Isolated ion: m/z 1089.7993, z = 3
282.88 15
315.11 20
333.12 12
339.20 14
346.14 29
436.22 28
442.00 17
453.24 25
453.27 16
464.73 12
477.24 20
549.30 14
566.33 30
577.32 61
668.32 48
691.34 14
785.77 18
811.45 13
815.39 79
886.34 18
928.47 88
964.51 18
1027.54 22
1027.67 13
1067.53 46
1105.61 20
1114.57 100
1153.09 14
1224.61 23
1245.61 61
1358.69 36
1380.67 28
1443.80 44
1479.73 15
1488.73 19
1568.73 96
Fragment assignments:
- 315.11: b3-H2O
- 333.12: b3
- 668.32: y5
- 815.39: y6
- 886.34: b9
- 928.47: y7
- 1027.54: y8
- 1114.57: y9
- 1245.61: y10
- 1358.69: y11
Top hit: ATC[Carbamidomethyl]ASNSGHPTSC[Carbamidomethyl]C[Carbamidomethyl]SMAELMSVLFFNTMR
How sure: 90%
Mods: carbamidomethylation on C3, carbamidomethylation on C13 and carbamidomethylation on C14
Elemental formula: C133H211N39O45S6
Cleavages seen: 9 of 28
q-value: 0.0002
Protein's organism: Sparus aurata
Precursor neutral mass: 3266.376 Da
Order taken from the database: A1-C3, A4-H9, P10-E18, F25-R29
Probably mixed in: DTFLKPDFTSLDVLTFAGSGIPAGINIPNYDDIRQSEGFK (4+, m/z 1090.55): b4 477.24, y8 964.51, b12 1380.67, b13 1479.73, y13 1568.73

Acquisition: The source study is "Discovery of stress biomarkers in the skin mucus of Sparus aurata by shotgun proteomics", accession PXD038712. The sample was obtained from Sparus aurata. Experimental condition: material: skin mucus; treatment: hypoxia. Cleavage enzyme: trypsin. Mass spectrometer used: Q Exactive.